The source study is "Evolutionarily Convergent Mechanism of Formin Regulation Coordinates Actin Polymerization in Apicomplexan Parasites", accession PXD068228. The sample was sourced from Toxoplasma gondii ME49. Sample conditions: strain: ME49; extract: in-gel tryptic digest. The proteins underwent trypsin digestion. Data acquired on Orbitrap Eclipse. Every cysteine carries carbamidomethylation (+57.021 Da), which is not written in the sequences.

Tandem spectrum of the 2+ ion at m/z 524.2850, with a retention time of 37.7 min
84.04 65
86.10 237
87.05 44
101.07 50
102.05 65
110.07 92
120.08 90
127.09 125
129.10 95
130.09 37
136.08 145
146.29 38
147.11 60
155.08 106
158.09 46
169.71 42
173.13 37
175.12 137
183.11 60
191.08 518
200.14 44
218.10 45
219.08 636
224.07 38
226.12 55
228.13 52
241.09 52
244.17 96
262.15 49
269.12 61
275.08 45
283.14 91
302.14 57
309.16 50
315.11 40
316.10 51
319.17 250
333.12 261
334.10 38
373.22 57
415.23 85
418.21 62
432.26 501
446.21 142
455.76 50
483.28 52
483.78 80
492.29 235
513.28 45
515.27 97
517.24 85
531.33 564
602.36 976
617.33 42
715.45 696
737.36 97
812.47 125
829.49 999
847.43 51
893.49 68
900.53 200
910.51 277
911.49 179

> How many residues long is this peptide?
It contains 10 residues.

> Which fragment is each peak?
m/z 175.12: y1 +R
m/z 262.15: y2 +S
m/z 319.17: y3 +G
m/z 432.26: y4 +I
m/z 531.33: y5 +V
m/z 602.36: y6 +A
m/z 715.45: y7 +L
m/z 829.49: y8 +N
m/z 900.53: y9 +A
m/z 219.08: b2 +M(+15.99)A
m/z 333.12: b3 +N
m/z 446.21: b4 +L
m/z 517.24: b5 +A
m/z 158.09: y1-NH3
m/z 302.14: y3-NH3
m/z 415.23: y4-NH3
m/z 812.47: y8-NH3
m/z 155.08: b2-CH4SO
m/z 269.12: b3-CH4SO
m/z 315.11: b3-H2O
m/z 316.10: b3-NH3
m/z 191.08: a2
m/z 418.21: a4
m/z 492.29: parent-CH4SO 2+
m/z 200.14: internal NL-CO
m/z 228.13: internal NL
m/z 86.10: L/I immonium
m/z 87.05: N immonium

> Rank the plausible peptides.
M(+15.99)ANLAVIGSR (prob. 0.99)

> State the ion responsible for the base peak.
Peak at m/z 829.49, assigned y8: the last 8 residues (NLAVIGSR), charge 1+.

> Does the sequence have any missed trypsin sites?
None present.